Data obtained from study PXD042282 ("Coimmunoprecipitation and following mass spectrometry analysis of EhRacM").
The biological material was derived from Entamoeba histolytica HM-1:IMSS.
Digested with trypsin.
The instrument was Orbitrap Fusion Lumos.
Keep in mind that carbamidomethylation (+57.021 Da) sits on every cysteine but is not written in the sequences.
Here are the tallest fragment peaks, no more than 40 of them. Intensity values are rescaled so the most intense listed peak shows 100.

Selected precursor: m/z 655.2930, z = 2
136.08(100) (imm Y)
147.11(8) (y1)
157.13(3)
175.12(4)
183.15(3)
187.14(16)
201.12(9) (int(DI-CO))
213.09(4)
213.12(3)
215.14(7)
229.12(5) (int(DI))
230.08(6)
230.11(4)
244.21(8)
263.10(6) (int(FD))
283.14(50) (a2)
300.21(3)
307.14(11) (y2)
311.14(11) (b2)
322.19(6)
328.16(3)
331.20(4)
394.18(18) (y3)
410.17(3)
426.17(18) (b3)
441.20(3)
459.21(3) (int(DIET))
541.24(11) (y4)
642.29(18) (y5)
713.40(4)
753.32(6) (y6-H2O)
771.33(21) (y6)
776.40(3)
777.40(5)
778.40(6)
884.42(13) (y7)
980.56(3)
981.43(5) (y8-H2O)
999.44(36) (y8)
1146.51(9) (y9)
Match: YFDIETFSCK [very high]
Mods: only the fixed ones; Calculated mass: 1308.5696 Da; Mass error: +1.4 ppm; Intensity explained: 78%; Protein match: Tyrosine kinase, putative (EHI_138750, C4M4I1); Taxon: Entamoeba histolytica